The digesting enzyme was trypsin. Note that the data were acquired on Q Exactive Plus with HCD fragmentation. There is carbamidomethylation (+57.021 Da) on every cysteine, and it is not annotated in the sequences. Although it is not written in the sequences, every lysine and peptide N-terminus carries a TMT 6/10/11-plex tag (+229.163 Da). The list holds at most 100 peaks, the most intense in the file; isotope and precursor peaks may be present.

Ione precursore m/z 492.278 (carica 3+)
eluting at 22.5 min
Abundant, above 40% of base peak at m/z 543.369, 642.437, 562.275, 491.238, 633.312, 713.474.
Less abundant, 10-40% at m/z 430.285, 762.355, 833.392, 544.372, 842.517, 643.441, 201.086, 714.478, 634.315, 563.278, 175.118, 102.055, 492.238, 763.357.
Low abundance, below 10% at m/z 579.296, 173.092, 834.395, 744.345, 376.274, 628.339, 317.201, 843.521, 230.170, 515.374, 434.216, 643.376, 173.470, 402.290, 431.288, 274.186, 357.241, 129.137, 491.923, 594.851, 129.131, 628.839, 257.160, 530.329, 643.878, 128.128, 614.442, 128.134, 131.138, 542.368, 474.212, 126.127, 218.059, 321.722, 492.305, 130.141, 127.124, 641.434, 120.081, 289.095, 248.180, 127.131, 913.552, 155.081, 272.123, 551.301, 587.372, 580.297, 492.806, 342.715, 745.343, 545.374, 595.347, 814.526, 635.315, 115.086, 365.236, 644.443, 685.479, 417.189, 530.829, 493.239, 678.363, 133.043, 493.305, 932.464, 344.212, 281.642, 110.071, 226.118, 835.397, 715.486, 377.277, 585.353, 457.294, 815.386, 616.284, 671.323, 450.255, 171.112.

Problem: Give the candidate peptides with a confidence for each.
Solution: SILVAEAAGCVR (0.99)

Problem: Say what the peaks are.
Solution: 102.06 (immonium E); 126.13 (tag reporter); 127.12 (tag reporter); 127.13 (tag reporter); 128.13 (tag reporter); 128.13 (tag reporter); 129.13 (tag reporter); 129.14 (tag reporter); 130.14 (tag reporter); 131.14 (tag reporter); 133.04 (immonium C(cam)); 171.11 (VA internal); 173.09 (AE-CO internal); 175.12 (y1); 201.09 (AE internal); 218.06 (GC internal); 230.17 (intact tag); 257.16 (y2-NH3); 272.12 (AEA internal); 274.19 (y2); 281.64 (y5++); 289.10 (AGC internal); 317.20 (b1); 402.29 (a2); 417.19 (y3-NH3); 430.29 (b2); 431.29 (b2 13C); 434.22 (y3); 474.21 (y4-NH3); 515.37 (a3); 543.37 (b3); 544.37 (b3 13C); 545.37 (b3 13C2); 562.28 (y5); 563.28 (y5 13C); 614.44 (a4); 616.28 (y6-NH3); 633.31 (y6); 634.32 (y6 13C); 635.32 (y6 13C2); 642.44 (b4); 643.44 (b4 13C); 644.44 (b4 13C2); 685.48 (a5); 713.47 (b5); 714.48 (b5 13C); 715.49 (b5 13C2); 744.35 (y7-H2O); 745.34 (y7-H2O 13C); 762.36 (y7); 763.36 (y7 13C); 814.53 (a6); 815.39 (y8-H2O); 833.39 (y8); 834.40 (y8 13C); 835.40 (y8 13C2); 842.52 (b6); 843.52 (b6 13C); 913.55 (b7); 932.46 (y9)

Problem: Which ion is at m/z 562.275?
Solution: m/z 562.275 is labelled y5, which refers to the last 5 residues (AGCVR), charge 1+.

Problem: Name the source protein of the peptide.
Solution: Putative transcriptional repressor protein (CTHT_0005420, G0RY49, Chaetomium thermophilum), residues 53 to 64.

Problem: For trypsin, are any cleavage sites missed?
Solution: No site was missed.